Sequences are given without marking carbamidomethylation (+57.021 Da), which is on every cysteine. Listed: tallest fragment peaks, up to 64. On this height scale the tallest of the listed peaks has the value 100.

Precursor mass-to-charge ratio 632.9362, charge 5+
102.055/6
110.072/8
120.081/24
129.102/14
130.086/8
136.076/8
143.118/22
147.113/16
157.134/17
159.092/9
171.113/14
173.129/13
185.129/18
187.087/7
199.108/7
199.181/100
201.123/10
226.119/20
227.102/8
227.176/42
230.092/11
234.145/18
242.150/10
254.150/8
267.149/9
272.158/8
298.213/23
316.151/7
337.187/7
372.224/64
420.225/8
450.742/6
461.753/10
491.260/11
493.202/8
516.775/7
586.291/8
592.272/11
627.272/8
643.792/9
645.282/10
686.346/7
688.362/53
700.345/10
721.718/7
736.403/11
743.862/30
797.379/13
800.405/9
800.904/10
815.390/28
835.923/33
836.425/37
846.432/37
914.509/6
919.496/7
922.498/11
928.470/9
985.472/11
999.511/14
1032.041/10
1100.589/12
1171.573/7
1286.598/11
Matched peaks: 147.113 [y1] | 372.224 [y3] | 846.432 [y7] | 736.403 [y12++] | 1032.041 [y17++] | 688.362 [y17+++] | 645.282 [b5] | 815.390 [b7] | 928.470 [b8] | 999.511 [b9] | 129.102 [y1-H2O] | 130.086 [y1-NH3] | 627.272 [b5-H2O] | 797.379 [b7-H2O] | 836.425 [b15-H2O++] | 102.055 [a1] | 242.150 [internal GLA] | 493.202 [internal PEEH] | 592.272 [internal PEEHV] | 110.072 [Imm-H] | 136.076 [Imm-Y] | 159.092 [Imm-W]
Shortlist:
#1 ETREELGLAVPEEHVWGLLRPVYDPQK - 90%
Modifications: none; Monoisotopic mass: 3159.6353 Da; Mass error: +2.9 ppm; Matched intensity: 39%; Cleavages seen: 9 of 26; Taxon: Homo sapiens; Residues whose order the peaks leave open: E1-E5, L6-G7, P11-V15, W16-R20, P21-D24, P25-Q26

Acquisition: The origin of the sample is Homo sapiens. Sample details: method: Q Exactive, LC-MS/MS. For digestion, trypsin was used. Precursor fragmentation: HCD.